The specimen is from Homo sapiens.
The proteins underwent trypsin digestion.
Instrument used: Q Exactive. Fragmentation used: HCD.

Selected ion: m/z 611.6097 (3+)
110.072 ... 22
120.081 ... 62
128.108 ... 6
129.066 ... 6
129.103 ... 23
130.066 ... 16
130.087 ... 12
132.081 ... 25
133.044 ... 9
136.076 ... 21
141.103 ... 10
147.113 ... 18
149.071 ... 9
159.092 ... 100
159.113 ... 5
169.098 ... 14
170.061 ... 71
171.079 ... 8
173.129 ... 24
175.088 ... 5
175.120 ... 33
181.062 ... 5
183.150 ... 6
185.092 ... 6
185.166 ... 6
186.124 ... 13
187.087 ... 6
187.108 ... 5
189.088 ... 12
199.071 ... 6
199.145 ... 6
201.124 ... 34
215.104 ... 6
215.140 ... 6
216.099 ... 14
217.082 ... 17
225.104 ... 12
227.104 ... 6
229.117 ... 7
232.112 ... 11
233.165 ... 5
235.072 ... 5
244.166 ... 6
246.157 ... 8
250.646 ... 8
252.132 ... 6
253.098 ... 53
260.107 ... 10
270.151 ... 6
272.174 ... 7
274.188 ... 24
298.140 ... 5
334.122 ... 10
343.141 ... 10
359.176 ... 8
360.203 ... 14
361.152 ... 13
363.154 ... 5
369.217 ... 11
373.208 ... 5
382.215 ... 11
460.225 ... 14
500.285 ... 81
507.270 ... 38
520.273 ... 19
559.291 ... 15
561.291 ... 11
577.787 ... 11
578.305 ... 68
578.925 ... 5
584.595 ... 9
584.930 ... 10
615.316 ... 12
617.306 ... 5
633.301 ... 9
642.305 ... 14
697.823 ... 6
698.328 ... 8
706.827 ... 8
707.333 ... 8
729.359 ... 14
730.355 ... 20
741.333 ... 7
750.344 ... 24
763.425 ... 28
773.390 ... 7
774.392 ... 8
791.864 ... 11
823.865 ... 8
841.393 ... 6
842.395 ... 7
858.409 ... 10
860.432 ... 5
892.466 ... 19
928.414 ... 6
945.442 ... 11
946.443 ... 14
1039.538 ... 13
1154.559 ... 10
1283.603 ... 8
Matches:
1. WM(ox)SEEDFEK(cam)AFNAR: highly likely, 90%
Modifications: oxidation on M2 and carbamidomethylation on K9
Formula: C80H113N21O27S
Theoretical neutral mass: 1831.7835 Da
Intensity explained: 37%
Bonds covered: 13 of 13
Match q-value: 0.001
Species: Homo sapiens
Measured neutral mass: 1831.807 Da
Peak annotations: 159.092 immonium W, 578.305 y5, 120.081 immonium F, 507.270 y4, 175.120 y1, 763.425 y6, 750.344 y12(2+), 892.466 y7, 520.273 y8(2+), 360.203 y3, 642.305 y10(2+), 1039.538 y8, 791.864 y13-CH4SO(2+), 577.787 y9(2+), 382.215 y6(2+), 334.122 b2, 1154.559 y9, 633.301 y10-H2O(2+), 707.333 y11(2+) M+1, 823.865 y13(2+), 706.827 y11(2+), 1283.603 y10, 246.157 y2, 698.328 y11-H2O(2+) M+1, 741.333 y12-H2O(2+), 697.823 y11-H2O(2+)